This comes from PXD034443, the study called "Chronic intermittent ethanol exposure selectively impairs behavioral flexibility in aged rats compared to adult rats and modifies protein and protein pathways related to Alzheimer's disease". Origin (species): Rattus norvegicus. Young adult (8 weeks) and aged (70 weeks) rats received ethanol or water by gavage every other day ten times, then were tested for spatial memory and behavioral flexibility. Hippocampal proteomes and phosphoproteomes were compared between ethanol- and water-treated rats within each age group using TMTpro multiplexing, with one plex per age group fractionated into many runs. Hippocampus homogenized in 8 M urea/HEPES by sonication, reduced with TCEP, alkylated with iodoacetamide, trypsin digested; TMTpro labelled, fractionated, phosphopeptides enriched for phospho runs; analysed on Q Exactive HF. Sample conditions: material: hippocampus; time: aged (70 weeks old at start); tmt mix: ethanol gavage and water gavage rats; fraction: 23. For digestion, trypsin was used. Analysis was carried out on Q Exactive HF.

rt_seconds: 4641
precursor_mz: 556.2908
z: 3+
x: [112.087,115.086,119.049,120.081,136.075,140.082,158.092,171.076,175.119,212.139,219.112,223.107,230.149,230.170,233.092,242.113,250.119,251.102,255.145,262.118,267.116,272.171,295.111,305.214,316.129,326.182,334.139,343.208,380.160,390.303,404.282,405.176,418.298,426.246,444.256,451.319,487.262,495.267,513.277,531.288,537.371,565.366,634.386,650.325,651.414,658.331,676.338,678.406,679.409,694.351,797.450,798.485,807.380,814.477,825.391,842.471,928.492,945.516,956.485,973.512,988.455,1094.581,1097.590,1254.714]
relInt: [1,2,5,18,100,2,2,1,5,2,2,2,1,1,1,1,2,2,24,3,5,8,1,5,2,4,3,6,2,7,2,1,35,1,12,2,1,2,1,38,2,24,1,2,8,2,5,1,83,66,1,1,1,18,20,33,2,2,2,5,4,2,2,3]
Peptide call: [TMTpro]-LFNYMYSTAPR
Probability: 0.99
PTMs: a TMTpro tag on the N-terminus | Theoretical neutral mass: 1665.8510 Da | Precursor error: -0.2 ppm | Explained intensity: 91% | Cleavages seen: 10 of 10 | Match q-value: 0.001 | Neutral mass: 1665.851 Da
Peak assignments: 112.087: imm R-NH3 | 120.081: imm F | 136.075: imm Y | 158.092: y1-NH3 | 175.119: y1 | 223.107: internal YS-CO | 233.092: internal YS-H2O | 251.102: internal YS | 255.145: y2-NH3 | 262.118: internal FN | 267.116: internal YM-CO | 272.171: y2 | 295.111: internal YM | 305.214: whole tag | 326.182: y3-NH3 | 343.208: y3 | 390.303: a1 | 418.298: b1 | 426.246: y4-H2O | 444.256: y4 | 513.277: y5-H2O | 531.288: y5 | 537.371: a2 | 565.366: b2 | 651.414: a3 | 676.338: y6-H2O | 679.409: b3 | 694.351: y6 | 807.380: y7-H2O | 814.477: a4 | 825.391: y7 | 842.471: b4 | 945.516: a5 | 956.485: b5-NH3 | 973.512: b5 | 988.455: y8